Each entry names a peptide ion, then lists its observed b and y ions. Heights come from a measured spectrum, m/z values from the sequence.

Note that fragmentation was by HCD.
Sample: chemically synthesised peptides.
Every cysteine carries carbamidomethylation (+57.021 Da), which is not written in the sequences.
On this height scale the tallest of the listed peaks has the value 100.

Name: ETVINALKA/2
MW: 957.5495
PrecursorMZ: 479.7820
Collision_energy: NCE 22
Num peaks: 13
218.1499 30 y2
231.0975 39 b2
315.2027 15 y6++
330.1660 12 b3
331.2340 11 y3
364.7369 14 y7++
402.2711 32 y4
415.2607 9 y8++
443.2500 6 b4
516.3140 100 y5
629.3981 65 y6
728.4665 30 y7
741.4141 8 b7

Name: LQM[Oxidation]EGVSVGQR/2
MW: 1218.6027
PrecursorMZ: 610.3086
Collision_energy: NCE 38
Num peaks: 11
175.1190 27 y1
242.1499 56 b2
303.1775 4 y2
360.1990 41 y3
389.1853 7 b3
459.2674 23 y4
546.2994 100 y5
645.3679 21 y6
702.3893 93 y7
831.4319 69 y8
978.4673 28 y9

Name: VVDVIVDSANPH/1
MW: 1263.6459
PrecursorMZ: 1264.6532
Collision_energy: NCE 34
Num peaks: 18
156.0768 57 y1
199.1441 10 b2
253.1295 100 y2
314.1711 81 b3
367.1725 13 y3
413.2395 70 b4
438.2096 9 y4
525.2416 22 y5
526.3235 49 b5
625.3920 10 b6
640.2686 12 y6
739.3369 9 y7
740.4189 7 b7
827.4509 4 b8
852.4210 2 y8
898.4880 2 b9
951.4894 4 y9
1012.5309 1 b10

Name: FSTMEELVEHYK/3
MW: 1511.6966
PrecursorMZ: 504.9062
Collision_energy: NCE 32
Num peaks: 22
147.1128 21 y1
224.1212 2 y3++
235.1077 40 b2
310.1761 41 y2
336.1554 9 b3
338.1767 10 y5++
394.7187 11 y6++
447.2350 58 y3
459.2400 4 y7++
467.1959 3 b4
523.7613 9 y8++
576.2776 82 y4
589.2816 34 y9++
596.2385 4 b5
639.8054 30 y10++
675.3461 100 y5
683.3214 33 y11++
725.2811 5 b6
788.4301 65 y6
917.4727 61 y7
1046.5153 81 y8
1177.5558 24 y9

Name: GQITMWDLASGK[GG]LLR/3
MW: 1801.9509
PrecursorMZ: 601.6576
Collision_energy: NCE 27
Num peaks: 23
175.1190 13 y1
186.0873 100 b2
288.2030 9 y2
299.1714 17 b3
350.7269 4 y5++
394.2429 7 y6++
400.2191 7 b4
401.2871 7 y3
429.7614 5 y7++
486.3035 5 y8++
543.8170 9 y9++
636.8566 38 y10++
643.4250 4 y4
700.4464 26 y5
702.3768 26 y11++
752.9007 68 y12++
787.4785 58 y6
809.4427 56 y13++
832.3658 3 b7
858.5156 46 y7
971.5997 18 y8
1086.6266 30 y9
1272.7059 14 y10

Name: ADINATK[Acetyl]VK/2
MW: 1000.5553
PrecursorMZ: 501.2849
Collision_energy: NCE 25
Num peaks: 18
147.1128 11 y1
187.0713 16 b2
246.1812 5 y2
300.1554 12 b3
351.7109 2 y6++
408.2529 36 y7++
414.1983 7 b4
416.2867 9 y3
465.7664 3 y8++
485.2354 7 b5
517.3344 37 y4
586.2831 1 b6
588.3715 47 y5
702.4145 100 y6
756.3887 1 b7
815.4985 25 y7
855.4570 2 b8
930.5255 5 y8

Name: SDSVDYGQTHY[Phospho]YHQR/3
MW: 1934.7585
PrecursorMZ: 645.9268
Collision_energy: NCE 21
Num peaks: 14
203.0663 18 b2
290.0983 11 b3
389.1667 4 b4
504.1936 4 b5
542.7216 1 y7++
606.7509 1 y8++
635.2617 23 y9++
667.2570 2 b6
716.7933 26 y10++
774.3068 100 y11++
823.8410 24 y12++
846.3294 1 y5
867.3571 62 y13++
924.8705 4 y14++

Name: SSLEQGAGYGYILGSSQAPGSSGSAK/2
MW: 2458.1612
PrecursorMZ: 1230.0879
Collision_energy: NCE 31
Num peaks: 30
288.1554 3 b3
305.1819 2 y3
362.2034 7 y4
417.1980 7 b4
449.2354 6 y5
536.2675 3 y6
545.2566 4 b5
593.2889 4 y7
602.2780 3 b6
673.3151 5 b7
690.3417 100 y8
730.3366 4 b8
761.3788 24 y9
889.4374 5 y10
893.4000 5 b9
950.4214 3 b10
976.4694 13 y11
1021.9926 2 y22++
1063.5015 11 y12
1113.4847 7 b11
1120.5229 40 y13
1226.5688 6 b12
1233.6069 30 y14
1339.6528 1 b13
1346.6910 14 y15
1509.7544 4 y16
1566.7759 12 y17
1729.8391 2 y18
1786.8606 5 y19
1914.9192 1 y21

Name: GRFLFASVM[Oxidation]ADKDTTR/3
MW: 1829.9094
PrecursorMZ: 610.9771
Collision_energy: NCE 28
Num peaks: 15
175.1190 50 y1
310.6718 25 y5++
377.2143 75 y3
477.2215 75 y8++
492.2412 50 y4
526.7557 25 y9++
620.3362 75 y5
621.3508 50 b5
692.3879 50 b6
727.8585 25 b13++
735.3632 75 y6
779.4199 100 b7
806.4003 100 y7
878.4883 75 b8
953.4357 50 y8

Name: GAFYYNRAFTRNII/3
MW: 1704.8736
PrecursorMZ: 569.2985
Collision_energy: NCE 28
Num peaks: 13
129.0659 5 b2
132.1019 4 y1
276.1343 7 b3
495.7958 2 y8++
552.8173 10 y9++
616.3777 3 y5
634.3489 82 y10++
715.8806 100 y11++
731.3547 2 b12++
763.4461 3 y6
787.8968 2 b13++
789.4148 59 y12++
834.4832 2 y7

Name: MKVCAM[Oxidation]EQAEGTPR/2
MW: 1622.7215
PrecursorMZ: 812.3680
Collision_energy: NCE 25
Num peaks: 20
260.1427 78 b2
272.1717 29 y2
359.2112 58 b3
430.2408 24 y4
519.2418 16 b4
559.2834 16 y5
630.3206 33 y6
633.2661 23 y11++
682.8003 41 y12++
746.8478 32 y13++
758.3792 18 y7
887.4218 21 y8
994.4155 14 b8
1034.4572 21 y9
1105.4943 31 y10
1194.4952 25 b10
1251.5166 15 b11
1265.5249 100 y11
1352.5643 23 b12
1364.5933 79 y12

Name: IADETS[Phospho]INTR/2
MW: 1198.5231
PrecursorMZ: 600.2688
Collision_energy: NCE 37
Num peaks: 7
175.1190 100 y1
185.1284 74 b2
276.1666 28 y2
300.1554 54 b3
390.2096 67 y3
503.2936 50 y4
1086.4463 18 y9

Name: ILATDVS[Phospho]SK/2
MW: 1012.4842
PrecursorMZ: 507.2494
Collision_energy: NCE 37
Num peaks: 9
147.1128 18 y1
227.1754 100 b2
234.1448 29 y2
298.2125 6 b3
401.1432 15 y3
615.2385 6 y5
716.2863 12 y6
787.3234 26 y7
900.4074 7 y8

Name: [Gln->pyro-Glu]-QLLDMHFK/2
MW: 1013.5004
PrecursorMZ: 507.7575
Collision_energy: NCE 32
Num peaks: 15
147.1128 17 y1
225.1234 10 b2
281.6440 3 y4++
294.1812 38 y2
338.2074 12 b3
339.1574 11 y5++
395.6995 37 y6++
431.2401 35 y3
452.2415 3 y7++
453.2344 23 b4
562.2806 45 y4
677.3076 100 y5
721.3338 12 b6
790.3916 30 y6
868.4022 3 b7